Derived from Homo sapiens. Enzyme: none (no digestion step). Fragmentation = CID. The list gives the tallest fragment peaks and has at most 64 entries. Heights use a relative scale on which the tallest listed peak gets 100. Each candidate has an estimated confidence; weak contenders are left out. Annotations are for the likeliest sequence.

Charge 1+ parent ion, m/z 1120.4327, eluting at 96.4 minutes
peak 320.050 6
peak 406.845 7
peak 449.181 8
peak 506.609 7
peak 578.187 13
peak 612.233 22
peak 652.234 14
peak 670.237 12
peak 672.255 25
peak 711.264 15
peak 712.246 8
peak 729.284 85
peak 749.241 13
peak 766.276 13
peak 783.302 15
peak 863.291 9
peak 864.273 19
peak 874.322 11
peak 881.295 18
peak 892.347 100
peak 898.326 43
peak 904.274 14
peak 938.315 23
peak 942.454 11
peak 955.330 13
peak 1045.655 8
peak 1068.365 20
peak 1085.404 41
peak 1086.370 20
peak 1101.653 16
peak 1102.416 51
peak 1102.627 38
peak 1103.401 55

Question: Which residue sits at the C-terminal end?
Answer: F, phenylalanine.

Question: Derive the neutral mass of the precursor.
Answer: 1119.425 Da, i.e. (m/z − 1.00728) × 1.

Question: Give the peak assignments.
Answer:
mz,ion
449.18,b(4)
612.23,b(5)
652.23,b(6)-17
672.26,y(6)
711.26,y(7)-18
712.25,y(7)-17
729.28,y(7)
766.28,b(7)-17
783.30,b(7)
874.32,y(8)-18
881.30,b(8)-17
892.35,y(8)
898.33,b(8)
938.32,b(9)-17
1102.42,precursor-18
1103.40,precursor-17

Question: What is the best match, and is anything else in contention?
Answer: NNYGYGNDGF - 99%

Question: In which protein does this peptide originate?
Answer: Heterogeneous nuclear ribonucleoprotein H3 (HNRNPH3, P31942), residues 157 to 166.

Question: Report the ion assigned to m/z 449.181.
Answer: That peak, m/z 449.181, is b(4): the first 4 residues (NNYG), charge 1+.